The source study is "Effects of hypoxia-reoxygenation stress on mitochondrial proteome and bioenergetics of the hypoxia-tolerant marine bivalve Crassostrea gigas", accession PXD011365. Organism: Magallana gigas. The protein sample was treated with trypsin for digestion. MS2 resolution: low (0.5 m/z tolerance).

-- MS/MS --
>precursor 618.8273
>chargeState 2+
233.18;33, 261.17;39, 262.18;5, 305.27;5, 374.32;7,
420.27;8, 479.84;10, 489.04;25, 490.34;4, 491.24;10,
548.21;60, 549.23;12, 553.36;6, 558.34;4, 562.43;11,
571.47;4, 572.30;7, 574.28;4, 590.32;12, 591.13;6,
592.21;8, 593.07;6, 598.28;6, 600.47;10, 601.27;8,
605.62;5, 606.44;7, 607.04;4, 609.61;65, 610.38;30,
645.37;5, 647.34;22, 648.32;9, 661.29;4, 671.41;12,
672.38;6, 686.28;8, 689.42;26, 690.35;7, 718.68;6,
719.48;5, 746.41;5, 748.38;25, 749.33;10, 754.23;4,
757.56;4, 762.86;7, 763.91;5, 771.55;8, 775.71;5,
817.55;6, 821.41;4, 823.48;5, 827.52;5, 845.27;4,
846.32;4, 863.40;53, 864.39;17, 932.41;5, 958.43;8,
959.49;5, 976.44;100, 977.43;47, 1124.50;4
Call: LFLDTVGADGTK
Probability correct: 0.99
Intensity explained: 76% | Cleavages seen: 8 of 11 | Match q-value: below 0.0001 | Observed mass: 1235.640 Da | Stretches of unproven order: L1-F2, G10-K12
Assigned peaks: 976.44 = y10, 609.61 = parent-H2O²⁺, 548.21 = y6, 863.40 = y9, 977.43 = y10 13C, 261.17 = b2, 233.18 = a2, 689.42 = b6, 748.38 = y8, 489.04 = y10²⁺, 647.34 = y7, 864.39 = y9 13C, 671.41 = b6-H2O, 590.32 = b5, 549.23 = y6 13C, 562.43 = y11²⁺ or a5, 479.84 = y10-H2O²⁺, 749.33 = y8 13C, 491.24 = y5, 648.32 = y7 13C, 420.27 = y4, 958.43 = y10-H2O, 374.32 = b3, 690.35 = b6 13C, 572.30 = b5-H2O, 672.38 = b6-H2O 13C, 817.55 = b8, 305.27 = y3, 746.41 = b7, 932.41 = b9